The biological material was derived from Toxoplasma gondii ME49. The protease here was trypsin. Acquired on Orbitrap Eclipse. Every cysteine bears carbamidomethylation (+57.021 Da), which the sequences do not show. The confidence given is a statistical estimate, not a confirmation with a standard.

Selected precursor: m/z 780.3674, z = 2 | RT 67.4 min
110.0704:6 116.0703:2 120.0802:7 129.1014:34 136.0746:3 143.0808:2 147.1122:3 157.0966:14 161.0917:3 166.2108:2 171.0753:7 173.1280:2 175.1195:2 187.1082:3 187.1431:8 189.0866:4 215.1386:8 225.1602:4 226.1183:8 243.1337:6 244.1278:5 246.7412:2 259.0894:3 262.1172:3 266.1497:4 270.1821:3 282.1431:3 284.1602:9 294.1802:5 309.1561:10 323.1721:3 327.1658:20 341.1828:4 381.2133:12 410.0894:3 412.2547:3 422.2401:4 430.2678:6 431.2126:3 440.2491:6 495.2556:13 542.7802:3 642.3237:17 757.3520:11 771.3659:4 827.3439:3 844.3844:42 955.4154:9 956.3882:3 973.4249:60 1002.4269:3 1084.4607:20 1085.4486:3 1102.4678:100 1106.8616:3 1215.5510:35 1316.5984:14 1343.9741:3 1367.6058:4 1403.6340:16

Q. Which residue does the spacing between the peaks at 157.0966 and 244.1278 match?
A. Taking the difference yields 87.0312, in agreement with serine (S), residue mass 87.0320.

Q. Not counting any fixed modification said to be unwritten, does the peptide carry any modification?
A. No, none.

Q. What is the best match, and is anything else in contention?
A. GVSTLEESDFNSFK
Reliability: 99%

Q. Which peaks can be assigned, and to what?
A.
  147.1122 y1
  294.1802 y2
  381.2133 y3
  495.2556 y4
  642.3237 y5
  757.3520 y6
  844.3844 y7
  973.4249 y8
  1102.4678 y9
  1215.5510 y10
  1316.5984 y11
  1403.6340 y12
  157.0966 b2
  244.1278 b3
  955.4154 y8-H2O
  956.3882 y8-NH3
  1084.4607 y9-H2O
  1085.4486 y9-NH3
  226.1183 b3-H2O
  327.1658 b4-H2O
  440.2491 b5-H2O
  129.1014 a2
  771.3659 prec-H2O 2+
  161.0917 internal ST-CO
  171.0753 internal ST-H2O
  187.1082 internal VS
  187.1431 internal TL-CO
  189.0866 internal ST
  215.1386 internal TL
  243.1337 internal LE
  262.1172 internal FN
  431.2126 internal STLE
  120.0802 immonium F

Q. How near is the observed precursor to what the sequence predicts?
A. Computed m/z 780.3648, giving +3.3 ppm error.